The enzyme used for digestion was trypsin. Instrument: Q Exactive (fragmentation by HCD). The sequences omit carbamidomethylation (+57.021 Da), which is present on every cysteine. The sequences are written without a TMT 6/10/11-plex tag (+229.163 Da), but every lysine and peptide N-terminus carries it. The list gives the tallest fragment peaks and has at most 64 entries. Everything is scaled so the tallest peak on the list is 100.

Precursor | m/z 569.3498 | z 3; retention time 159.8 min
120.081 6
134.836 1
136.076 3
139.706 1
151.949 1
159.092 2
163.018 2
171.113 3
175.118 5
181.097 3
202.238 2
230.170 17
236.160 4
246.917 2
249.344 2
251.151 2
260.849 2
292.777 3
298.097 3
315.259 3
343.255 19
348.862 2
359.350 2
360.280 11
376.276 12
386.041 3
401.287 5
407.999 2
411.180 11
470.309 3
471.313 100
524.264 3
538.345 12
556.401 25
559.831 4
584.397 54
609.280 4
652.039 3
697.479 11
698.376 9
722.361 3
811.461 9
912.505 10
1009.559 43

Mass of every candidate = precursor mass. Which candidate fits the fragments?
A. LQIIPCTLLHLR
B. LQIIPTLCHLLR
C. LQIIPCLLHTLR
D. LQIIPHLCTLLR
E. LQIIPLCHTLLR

B

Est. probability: 99%
Peak identities: 175.12: y1, 401.29: y3, 538.35: y4, 698.38: y5, 811.46: y6, 912.51: y7, 1009.56: y8, 343.26: b1, 471.31: b2, 584.40: b3, 697.48: b4, 315.26: a1, 556.40: a3, 251.15: internal-HL, 298.10: internal-CH, 411.18: internal-LCH, 524.26: internal-LCHL, 609.28: internal-PTLCH, 722.36: internal-PTLCHL, 230.17: whole tag